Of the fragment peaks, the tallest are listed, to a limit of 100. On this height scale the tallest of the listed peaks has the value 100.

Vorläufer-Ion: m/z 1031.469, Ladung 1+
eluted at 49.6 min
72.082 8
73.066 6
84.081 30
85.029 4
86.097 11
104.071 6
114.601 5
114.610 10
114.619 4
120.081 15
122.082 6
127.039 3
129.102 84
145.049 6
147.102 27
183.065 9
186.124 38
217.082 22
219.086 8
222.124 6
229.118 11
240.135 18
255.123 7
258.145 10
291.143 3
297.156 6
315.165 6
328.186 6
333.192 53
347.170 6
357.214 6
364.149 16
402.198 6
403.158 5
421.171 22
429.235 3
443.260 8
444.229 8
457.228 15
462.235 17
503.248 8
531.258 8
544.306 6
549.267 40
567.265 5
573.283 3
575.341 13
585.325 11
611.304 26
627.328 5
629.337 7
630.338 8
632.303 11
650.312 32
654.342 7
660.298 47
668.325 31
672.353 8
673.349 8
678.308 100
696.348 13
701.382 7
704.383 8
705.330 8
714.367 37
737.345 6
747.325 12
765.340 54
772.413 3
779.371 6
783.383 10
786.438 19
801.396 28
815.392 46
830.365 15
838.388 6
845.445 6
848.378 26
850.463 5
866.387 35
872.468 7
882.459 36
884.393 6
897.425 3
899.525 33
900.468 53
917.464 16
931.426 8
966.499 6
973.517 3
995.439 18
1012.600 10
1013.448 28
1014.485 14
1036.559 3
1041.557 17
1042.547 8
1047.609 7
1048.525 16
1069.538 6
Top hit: SEFGKESTF, secure
Mods: none
Calculated mass: 1030.4607 Da
Cleavages seen: 7 of 8
From protein: Protein PRR14L (PRR14L, Q5THK1)
Location: 1206-1214
Taxon: Homo sapiens
Observed mass: 1030.462 Da
Residues whose order the peaks leave open: S1-E2
Peak labels: {"imm K-NH3": 84.081, "imm F": 120.081, "b2": 217.082, "GKE-H2O internal": 297.156, "GKE internal": 315.165, "FGK internal": 333.192, "b3": 364.149, "GKES internal": 402.198, "b4-H2O": 403.158, "b4": 421.171, "EFGK internal": 462.235, "b5-H2O": 531.258, "b5": 549.267, "y5": 611.304, "y6-H2O": 650.312, "b6-H2O": 660.298, "y6": 668.325, "b6": 678.308, "a7": 737.345, "b7-H2O": 747.325, "b7": 765.340, "y7": 815.392, "a8": 838.388, "b8-H2O": 848.378, "b8": 866.387, "parent-H2O": 1013.448}

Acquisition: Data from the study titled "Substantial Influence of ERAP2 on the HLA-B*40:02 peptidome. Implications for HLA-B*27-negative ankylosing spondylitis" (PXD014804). This sample is of Homo sapiens origin. Conditions of this sample: strain: HMy2.C1R transfected with HLA-B*40:02; material: B lymphoblastoid cells; extract: HLA class I-bound peptides (W6/32 immunoaffinity, acid elution). A protease was not used on the sample before the peptides were measured. MS2 spectra: HCD, acquired on Q Exactive.